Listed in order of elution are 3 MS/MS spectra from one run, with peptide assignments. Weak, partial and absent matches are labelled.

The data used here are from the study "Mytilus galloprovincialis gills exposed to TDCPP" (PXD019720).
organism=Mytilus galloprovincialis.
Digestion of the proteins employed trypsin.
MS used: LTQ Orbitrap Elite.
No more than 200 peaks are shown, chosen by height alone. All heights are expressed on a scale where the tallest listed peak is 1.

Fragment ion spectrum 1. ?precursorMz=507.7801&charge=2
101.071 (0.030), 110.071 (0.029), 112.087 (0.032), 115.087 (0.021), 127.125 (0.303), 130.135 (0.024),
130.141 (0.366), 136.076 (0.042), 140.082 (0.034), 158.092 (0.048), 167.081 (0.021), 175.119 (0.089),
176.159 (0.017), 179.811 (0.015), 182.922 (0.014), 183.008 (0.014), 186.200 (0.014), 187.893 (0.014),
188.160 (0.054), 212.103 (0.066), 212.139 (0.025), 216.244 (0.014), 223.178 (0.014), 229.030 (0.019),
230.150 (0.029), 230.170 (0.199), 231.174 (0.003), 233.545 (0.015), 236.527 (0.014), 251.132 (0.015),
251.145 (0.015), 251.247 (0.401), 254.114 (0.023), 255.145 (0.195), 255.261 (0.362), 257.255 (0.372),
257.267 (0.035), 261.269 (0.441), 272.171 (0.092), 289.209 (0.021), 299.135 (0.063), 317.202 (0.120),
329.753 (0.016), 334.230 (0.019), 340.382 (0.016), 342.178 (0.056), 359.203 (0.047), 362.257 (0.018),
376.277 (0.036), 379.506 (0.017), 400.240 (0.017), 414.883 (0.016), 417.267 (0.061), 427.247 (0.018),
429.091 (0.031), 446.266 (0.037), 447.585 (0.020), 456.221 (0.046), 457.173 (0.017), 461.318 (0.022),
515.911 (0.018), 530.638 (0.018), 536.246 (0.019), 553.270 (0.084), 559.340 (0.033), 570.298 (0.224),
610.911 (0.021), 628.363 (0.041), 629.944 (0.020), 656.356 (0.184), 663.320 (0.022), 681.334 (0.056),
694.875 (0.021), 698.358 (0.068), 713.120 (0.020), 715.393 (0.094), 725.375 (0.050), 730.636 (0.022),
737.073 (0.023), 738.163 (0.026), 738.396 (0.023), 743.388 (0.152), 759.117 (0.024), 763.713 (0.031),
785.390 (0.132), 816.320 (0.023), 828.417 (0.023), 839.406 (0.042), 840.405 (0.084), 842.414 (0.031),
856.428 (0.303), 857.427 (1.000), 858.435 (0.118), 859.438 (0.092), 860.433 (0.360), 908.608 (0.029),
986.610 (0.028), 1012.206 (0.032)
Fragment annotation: imm(Q) at 101.071, imm(R-NH3) at 112.087, reporter at 127.125, reporter at 130.135, reporter at 130.141, y1-NH3 at 158.092, y1 at 175.119, tag ion at 230.170, tag ion M+1 at 231.174, y2-NH3 at 255.145, y2 at 272.171, a1 at 289.209, int(PNS) at 299.135, b1 at 317.202, y3-NH3 at 342.178, y3 at 359.203, a2 at 417.267, b2-H2O at 427.247, y4-NH3 at 456.221, y5-NH3 at 553.270, y5 at 570.298, a4 at 628.363, b4 at 656.356, y6-NH3 at 681.334, y6 at 698.358, a5 at 715.393, b5-H2O at 725.375, b5 at 743.388
Peptide call: (+229.16)-SQPNSPR
Conf.: 75%
Alternative assignments: none of these (prob. 25%)
Observed mass: 1013.546 Da

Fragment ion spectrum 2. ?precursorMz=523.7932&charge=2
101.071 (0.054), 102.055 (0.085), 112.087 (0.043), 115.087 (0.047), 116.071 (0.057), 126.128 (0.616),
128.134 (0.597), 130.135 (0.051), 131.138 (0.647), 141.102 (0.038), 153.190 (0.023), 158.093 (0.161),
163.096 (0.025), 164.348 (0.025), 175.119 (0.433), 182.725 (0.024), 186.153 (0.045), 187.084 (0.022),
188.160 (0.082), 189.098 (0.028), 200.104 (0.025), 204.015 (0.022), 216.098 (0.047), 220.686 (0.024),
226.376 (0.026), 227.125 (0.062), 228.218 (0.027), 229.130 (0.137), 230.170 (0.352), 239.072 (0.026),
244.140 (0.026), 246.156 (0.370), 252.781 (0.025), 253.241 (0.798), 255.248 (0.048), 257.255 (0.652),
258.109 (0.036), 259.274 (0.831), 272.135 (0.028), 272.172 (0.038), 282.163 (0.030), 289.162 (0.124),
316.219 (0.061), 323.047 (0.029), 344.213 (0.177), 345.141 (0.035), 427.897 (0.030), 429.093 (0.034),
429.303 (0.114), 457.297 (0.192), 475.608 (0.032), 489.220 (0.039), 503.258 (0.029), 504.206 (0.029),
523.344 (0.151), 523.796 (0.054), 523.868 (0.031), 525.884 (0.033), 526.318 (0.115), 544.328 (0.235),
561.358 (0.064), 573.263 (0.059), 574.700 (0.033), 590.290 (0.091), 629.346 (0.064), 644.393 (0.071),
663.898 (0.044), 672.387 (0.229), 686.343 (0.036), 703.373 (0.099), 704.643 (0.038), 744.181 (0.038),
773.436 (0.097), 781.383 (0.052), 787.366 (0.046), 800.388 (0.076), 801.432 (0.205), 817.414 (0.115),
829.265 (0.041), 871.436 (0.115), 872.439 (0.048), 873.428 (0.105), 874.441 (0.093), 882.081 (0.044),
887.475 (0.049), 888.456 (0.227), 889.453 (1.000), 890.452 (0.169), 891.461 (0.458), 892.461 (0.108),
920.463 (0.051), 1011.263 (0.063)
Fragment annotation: imm(Q) at 101.071, imm(E) at 102.055, imm(R-NH3) at 112.087, reporter at 126.128, reporter at 128.134, reporter at 130.135, reporter at 131.138, y1-NH3 at 158.093, y1 at 175.119, y2-NH3 at 229.130, tag ion at 230.170, y2 at 246.156, a1 at 316.219, b1 at 344.213, int(SQE) at 345.141, a2 at 429.303, b2 at 457.297, y4 at 503.258, p++ at 523.796, b3-H2O at 526.318, b3 at 544.328, y5-NH3 at 573.263, y5 at 590.290, a4 at 644.393, b4 at 672.387, y6-NH3 at 686.343, y6 at 703.373, a5 at 773.436, b5 at 801.432
Peptide call: (+229.16)-NISQEAR
Conf.: 85%
Alternative assignments: none of these (prob. 15%)
Modifications: a TMT 6/10/11-plex tag on the N-terminus; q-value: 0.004; Observed mass: 1045.572 Da; Order not fixed by the main ion series: none

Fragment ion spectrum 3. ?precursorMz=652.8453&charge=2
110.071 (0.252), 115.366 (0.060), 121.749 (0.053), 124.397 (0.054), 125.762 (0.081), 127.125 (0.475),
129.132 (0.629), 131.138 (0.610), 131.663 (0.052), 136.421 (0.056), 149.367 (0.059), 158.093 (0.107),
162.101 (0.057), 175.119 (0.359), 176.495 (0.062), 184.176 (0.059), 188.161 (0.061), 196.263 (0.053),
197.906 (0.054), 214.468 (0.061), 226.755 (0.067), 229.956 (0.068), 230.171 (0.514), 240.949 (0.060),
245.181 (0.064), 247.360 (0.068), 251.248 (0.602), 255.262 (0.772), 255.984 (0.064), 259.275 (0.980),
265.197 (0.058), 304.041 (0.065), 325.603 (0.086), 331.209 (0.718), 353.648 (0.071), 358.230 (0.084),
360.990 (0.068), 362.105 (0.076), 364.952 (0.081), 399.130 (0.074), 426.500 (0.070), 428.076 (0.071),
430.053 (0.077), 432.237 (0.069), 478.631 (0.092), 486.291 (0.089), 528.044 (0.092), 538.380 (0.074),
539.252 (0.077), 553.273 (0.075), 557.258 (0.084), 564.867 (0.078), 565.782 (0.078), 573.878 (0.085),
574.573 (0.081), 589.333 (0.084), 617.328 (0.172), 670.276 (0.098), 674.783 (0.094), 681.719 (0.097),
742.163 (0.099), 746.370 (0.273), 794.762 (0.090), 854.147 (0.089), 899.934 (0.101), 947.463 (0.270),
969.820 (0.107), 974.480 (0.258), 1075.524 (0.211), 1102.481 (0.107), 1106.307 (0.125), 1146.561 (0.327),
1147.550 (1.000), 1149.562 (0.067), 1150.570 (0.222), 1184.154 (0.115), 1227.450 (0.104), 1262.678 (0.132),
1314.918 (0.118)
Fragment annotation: reporter at 127.125, reporter at 129.132, reporter at 131.138, y1-NH3 at 158.093, y1 at 175.119, tag ion at 230.171, y3 at 331.209, b1 at 358.230, b3 at 486.291, a4 at 589.333, b4 at 617.328, b5 at 746.370, y9 at 947.463, b7 at 974.480
Peptide call: (+229.16)-QGAMEIDGVR
Conf.: 75%
Alternative assignments: none of these (prob. 25%)
Observed mass: 1303.676 Da